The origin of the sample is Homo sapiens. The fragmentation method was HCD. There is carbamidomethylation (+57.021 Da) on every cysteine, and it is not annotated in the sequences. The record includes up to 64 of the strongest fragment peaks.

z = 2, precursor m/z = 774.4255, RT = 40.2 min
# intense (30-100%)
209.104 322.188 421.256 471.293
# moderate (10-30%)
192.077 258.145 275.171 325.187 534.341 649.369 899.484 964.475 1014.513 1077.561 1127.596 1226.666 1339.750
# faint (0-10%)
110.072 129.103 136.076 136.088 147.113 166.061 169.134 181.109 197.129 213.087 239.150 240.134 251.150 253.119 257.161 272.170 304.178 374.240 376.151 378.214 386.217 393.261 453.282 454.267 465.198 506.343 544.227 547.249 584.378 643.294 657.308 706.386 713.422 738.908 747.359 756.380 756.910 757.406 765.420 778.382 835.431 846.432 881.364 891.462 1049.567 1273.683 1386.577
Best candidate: AHLVLDGEEIPVQK (secure)
Modifications: none
Precursor error: +0.6 ppm
Bond coverage: 13 of 13
Protein match: Gigaxonin (GAN, Q9H2C0)
Taxon: Homo sapiens
Neutral mass: 1546.836 Da
Order taken from the database: none
Matched peaks: imm(H) 110.07, y1-H2O 129.10, y1 147.11, internal PV-CO 169.13, a2 181.11, internal PV 197.13, b2 209.10, internal HL 251.15, y2-H2O 257.16, y2-NH3 258.15, y2 275.17, b3-H2O 304.18, b3 322.19, internal PVQ 325.19, y3 374.24, a4 393.26, b4 421.26, y4-H2O 453.28, y4-NH3 454.27, y4 471.29, a5 506.34, b5 534.34, y5 584.38, b6 649.37, b7 706.39, y6 713.42, y13^2 738.91, parent-H2O^2 765.42, b8 835.43, y8 899.48, b9 964.48, y9 1014.51, a10 1049.57, b10 1077.56, y10 1127.60, y11 1226.67, b12 1273.68, y12 1339.75